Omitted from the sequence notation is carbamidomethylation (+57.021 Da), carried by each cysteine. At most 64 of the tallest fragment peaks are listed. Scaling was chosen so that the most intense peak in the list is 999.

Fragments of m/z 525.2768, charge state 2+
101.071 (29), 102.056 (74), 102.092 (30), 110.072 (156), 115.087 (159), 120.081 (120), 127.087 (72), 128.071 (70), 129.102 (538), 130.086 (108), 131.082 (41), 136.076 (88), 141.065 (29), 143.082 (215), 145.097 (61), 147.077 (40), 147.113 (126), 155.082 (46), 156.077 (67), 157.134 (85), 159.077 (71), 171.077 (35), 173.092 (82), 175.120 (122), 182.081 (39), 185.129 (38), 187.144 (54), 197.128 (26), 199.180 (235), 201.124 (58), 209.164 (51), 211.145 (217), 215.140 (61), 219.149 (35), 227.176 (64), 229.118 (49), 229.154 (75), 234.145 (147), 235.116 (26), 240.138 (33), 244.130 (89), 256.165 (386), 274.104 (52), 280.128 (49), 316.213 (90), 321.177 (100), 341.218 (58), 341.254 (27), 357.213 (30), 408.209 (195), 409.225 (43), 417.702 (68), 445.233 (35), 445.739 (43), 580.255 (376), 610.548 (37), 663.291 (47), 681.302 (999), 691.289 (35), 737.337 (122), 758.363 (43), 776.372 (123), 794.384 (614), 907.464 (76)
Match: AAILTGDSSSK (99%)
PTMs: none | Formula: C43H76N12O18 | Calculated monoisotopic mass: 1048.5401 Da | Share of listed intensity explained: 68% | Bond coverage: 8 of 10 | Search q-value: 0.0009 | Measured neutral mass: 1048.539 Da | Stretches of unproven order: G6-D7
Fragment annotation: 681.302 -> y7 | 794.384 -> y8 | 129.102 -> y1-H2O | 256.165 -> b3 | 580.255 -> y6 | 199.180 -> internal IL-CO | 143.082 -> b2 | 408.209 -> y4 | 115.087 -> a2 | 234.145 -> y2 | 147.113 -> y1 | 776.372 -> y8-H2O | 130.086 -> y1-NH3 | 321.177 -> y3 | 157.134 -> internal AI-CO | 907.464 -> y9 | 159.077 -> internal TG | 227.176 -> internal IL | 215.140 -> internal LT | 187.144 -> internal LT-CO | 274.104 -> internal TGD | 663.291 -> y7-H2O | 131.082 -> internal TG-CO | 185.129 -> internal AI | 445.233 -> y9-H2O(2+) | 141.065 -> internal TG-H2O | 197.128 -> internal LT-H2O

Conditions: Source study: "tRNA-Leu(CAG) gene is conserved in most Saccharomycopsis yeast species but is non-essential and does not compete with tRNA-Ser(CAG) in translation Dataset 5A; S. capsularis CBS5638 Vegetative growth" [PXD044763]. Sample from Saccharomycopsis capsularis. Sample conditions: strain: CBS5638; material: cells; time: 3 days (vegetative growth); medium: YPD agar. The protease used was trypsin. Mass spectrometer used: Q Exactive. Note that fragments of known charge are reported as if singly charged.